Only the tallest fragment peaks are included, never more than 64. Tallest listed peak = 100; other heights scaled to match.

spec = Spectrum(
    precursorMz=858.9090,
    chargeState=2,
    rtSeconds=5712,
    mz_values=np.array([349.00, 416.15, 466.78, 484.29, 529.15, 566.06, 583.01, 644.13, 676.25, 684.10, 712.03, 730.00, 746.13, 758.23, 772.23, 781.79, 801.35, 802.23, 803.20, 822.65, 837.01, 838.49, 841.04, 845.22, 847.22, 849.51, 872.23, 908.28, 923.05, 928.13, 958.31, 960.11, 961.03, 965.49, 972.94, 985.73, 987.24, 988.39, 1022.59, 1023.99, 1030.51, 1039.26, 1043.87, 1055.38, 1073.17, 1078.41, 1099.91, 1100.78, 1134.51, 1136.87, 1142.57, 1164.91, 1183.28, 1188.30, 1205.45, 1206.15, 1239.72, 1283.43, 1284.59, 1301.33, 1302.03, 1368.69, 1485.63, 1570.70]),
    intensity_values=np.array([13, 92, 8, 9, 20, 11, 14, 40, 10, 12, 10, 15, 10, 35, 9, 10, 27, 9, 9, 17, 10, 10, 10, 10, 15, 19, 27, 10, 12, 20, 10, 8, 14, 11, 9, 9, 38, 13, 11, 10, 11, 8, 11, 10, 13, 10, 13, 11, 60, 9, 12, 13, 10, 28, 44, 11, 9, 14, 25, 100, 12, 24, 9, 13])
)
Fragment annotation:
349.00,b3
416.15,y4
529.15,y5
566.06,b5-NH3
583.01,b5
644.13,y6
712.03,b6-H2O
730.00,b6
758.23,y13++
845.22,b7
872.23,y8
960.11,b8
987.24,y9
988.39,y9 isotope
1055.38,b9-H2O
1073.17,b9
1134.51,y10
1188.30,b10
1205.45,y11
1283.43,b11-H2O
1301.33,b11
1368.69,y12
1570.70,b14
Interpretation: SNFYAFDDIDLPATK (very high, 99%)
Mass error: -0.5 ppm; Cleavages seen: 11 of 14; Precursor neutral mass: 1715.803 Da; Residues whose order the peaks leave open: S1-N2, P12-T14

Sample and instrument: The sample was digested using trypsin. Fragmentation: CID; instrument: Orbitrap Fusion Lumos. Expect fragment mass errors of up to 0.5 m/z.